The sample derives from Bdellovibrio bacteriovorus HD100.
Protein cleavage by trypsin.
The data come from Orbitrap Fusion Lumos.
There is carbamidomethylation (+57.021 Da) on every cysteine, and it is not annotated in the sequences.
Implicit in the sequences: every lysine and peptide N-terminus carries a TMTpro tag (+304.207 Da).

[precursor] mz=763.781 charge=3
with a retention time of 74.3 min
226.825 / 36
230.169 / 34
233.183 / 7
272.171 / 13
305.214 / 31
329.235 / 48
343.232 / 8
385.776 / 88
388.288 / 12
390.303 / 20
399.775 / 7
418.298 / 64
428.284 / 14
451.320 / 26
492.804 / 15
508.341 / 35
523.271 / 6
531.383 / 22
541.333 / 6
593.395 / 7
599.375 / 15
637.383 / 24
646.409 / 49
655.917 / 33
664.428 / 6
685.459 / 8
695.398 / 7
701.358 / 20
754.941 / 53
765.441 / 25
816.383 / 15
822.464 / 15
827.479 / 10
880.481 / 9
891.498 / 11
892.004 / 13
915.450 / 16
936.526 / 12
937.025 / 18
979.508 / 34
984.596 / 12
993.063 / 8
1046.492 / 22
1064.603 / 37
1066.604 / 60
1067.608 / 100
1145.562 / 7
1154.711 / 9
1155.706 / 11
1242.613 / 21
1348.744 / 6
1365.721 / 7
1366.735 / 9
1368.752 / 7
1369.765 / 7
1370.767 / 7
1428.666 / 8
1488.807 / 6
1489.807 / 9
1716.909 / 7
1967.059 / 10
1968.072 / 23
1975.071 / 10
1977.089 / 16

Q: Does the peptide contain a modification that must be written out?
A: The answer is no.

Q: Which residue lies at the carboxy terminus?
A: K (lysine).

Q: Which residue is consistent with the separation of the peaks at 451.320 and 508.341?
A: Peak-to-peak difference 57.021; matches glycine (G), residue mass 57.021.

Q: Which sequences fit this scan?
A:
#1 ILDMSDLKQEGK (0.99)

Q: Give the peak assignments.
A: b1 418.298, b3 646.409, y2 508.341, b6 979.508, y6++ 655.917, whole tag 305.214, y1 451.320, y4 765.441, y3 637.383, b2 531.383, a1 390.303, y11++ 13C 937.025, y5++ 599.375, y9++ 822.464, b10++ 13C 892.004, y11++ 936.526, b10++ 891.498